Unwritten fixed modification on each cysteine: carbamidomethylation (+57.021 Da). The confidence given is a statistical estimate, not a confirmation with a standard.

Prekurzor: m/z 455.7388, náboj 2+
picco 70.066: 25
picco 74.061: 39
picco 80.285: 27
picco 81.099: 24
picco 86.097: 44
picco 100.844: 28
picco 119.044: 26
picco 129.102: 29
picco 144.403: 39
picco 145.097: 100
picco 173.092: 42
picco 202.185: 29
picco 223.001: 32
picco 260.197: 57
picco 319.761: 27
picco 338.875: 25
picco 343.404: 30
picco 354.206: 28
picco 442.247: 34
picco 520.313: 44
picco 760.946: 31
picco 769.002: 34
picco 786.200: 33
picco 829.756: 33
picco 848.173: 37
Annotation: 145.097 [a2], 260.197 [y2], 86.097 [imm L/I], 520.313 [y4], 173.092 [b2], 74.061 [a1], 129.102 [y1-H2O], 70.066 [imm P]
Candidate peptides:
  TASMPYLK, good, 90%
Elemental formula: C41H67N9O12S; Monoisotopic mass: 909.4630 Da; Intensity explained: 42%; Cleavages seen: 3 of 7; Protein: Glucose-6-phosphate 1-dehydrogenase (G6PD, A0A671W2T6); Location: 107-114; Order not fixed by the main ion series: T1-A2, S3-M4, P5-Y6, L7-K8

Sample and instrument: Sample source (organism): Sparus aurata. Protein cleavage by trypsin. Which instrument? Q Exactive.